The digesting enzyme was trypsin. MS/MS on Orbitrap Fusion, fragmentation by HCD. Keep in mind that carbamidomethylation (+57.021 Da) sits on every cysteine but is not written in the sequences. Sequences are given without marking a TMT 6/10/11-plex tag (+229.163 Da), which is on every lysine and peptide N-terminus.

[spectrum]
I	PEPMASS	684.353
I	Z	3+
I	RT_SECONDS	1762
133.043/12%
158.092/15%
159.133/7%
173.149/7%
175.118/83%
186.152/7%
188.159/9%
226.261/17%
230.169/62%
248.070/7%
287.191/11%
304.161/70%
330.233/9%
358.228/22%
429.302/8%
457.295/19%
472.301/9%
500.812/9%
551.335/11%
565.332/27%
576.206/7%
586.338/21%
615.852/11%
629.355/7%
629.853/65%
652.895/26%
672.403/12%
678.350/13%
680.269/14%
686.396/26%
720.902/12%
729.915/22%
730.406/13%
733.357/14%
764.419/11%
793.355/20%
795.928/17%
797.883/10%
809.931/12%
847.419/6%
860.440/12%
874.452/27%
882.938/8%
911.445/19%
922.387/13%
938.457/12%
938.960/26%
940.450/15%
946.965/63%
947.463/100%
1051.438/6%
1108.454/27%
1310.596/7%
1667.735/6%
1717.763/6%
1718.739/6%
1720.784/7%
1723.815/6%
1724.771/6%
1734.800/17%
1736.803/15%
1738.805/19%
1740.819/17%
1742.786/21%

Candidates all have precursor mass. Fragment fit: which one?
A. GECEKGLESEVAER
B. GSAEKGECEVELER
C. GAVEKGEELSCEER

Choose C, GAVEKGEELSCEER.

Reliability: 99%
Interpreted peaks: 175.118 y1+, 304.161 y2+, 680.269 y5+, 793.355 y6+, 922.387 y7+, 1051.438 y8+, 1108.454 y9+, 733.357 y10++, 797.883 y11++, 847.419 y12++, 882.938 y13++, 287.191 b1+, 358.228 b2+, 457.295 b3+, 586.338 b4+, 472.301 b5++, 500.812 b6++, 565.332 b7++, 629.853 b8++, 686.396 b9++, 729.915 b10++, 809.931 b11++, 874.452 b12++, 938.960 b13++, 158.092 y1-NH3+, 576.206 y4-NH3+, 720.902 b10-H2O++, 330.233 a2+, 429.302 a3+, 678.350 parent-H2O+++, 248.070 int SC, 133.043 C(cam) immonium, 230.169 cleaved tag